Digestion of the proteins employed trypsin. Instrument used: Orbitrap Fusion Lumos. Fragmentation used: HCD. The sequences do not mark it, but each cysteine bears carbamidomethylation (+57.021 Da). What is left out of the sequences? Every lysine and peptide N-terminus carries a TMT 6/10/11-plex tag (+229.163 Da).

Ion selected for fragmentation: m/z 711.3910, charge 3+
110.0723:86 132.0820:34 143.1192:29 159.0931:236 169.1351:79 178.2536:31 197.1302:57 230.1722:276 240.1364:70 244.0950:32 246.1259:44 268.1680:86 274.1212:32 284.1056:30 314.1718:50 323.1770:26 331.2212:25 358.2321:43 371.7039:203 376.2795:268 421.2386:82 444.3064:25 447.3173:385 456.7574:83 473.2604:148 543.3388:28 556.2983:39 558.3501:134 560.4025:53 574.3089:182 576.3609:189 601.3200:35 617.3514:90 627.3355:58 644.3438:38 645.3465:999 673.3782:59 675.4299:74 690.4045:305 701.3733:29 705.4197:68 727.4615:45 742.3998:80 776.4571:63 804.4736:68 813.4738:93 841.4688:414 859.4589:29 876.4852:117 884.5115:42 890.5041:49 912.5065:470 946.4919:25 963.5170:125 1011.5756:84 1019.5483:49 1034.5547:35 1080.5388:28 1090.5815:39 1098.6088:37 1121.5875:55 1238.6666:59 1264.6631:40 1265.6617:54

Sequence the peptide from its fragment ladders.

The precursor, m/z 711.3910 with charge state 3+, has neutral mass 2131.151 Da.

y series, read from the C-terminus, beginning at water plus a proton (19.018):
y1 376.2795: +357.2617 = K(+229.16)
y2 447.3173: +71.0378 = A
y3 576.3609: +129.0436 = E
y4 690.4045: +114.0436 = N
y5 876.4852: +186.0807 = W
y6 963.5170: +87.0318 = S
y7 1034.5547: +71.0377 = A
y8 1121.5875: +87.0328 = S
Taking the last y ion from MH+ leaves 1010.57 = unidentified residues

The b ions, taken from the N-terminus, build up from a proton (1.007):
b1 358.2321: +357.2248 = Q with the terminal +229.16
b2 473.2604: +115.0283 = D
b3 574.3089: +101.0485 = T
b4 645.3465: +71.0376 = A
b5 742.3998: +97.0533 = P
b6 841.4688: +99.0690 = V
b7 912.5065: +71.0377 = A
b8 1011.5756: +99.0691 = V
b9 1098.6088: +87.0332 = S

The peptide QDTAPVAVSASWNEAK is the match, with a theoretical mass of 2131.132 Da.

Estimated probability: 0.99
Assigned peaks:
ion	m/z
y1	376.28
y2	447.32
y3	576.36
y4	690.40
y5	876.49
y6	963.52
y7	1034.55
y8	1121.59
b1	358.23
b2	473.26
b3	574.31
b4	645.35
b5	742.40
b6	841.47
b7	912.51
b8	1011.58
b9	1098.61
y3-H2O	558.35
y4-NH3	673.38
y5-NH3	859.46
y6-NH3	946.49
b3-H2O	556.30
b4-H2O	627.34
b11-H2O	1238.67
a4	617.35
a6	813.47
a7	884.51
int(PV-CO)	169.14
int(PV)	197.13
int(NE)	244.10
int(SW-CO)	246.13
int(APV)	268.17
int(SW)	274.12
immonium W	159.09
intact tag	230.17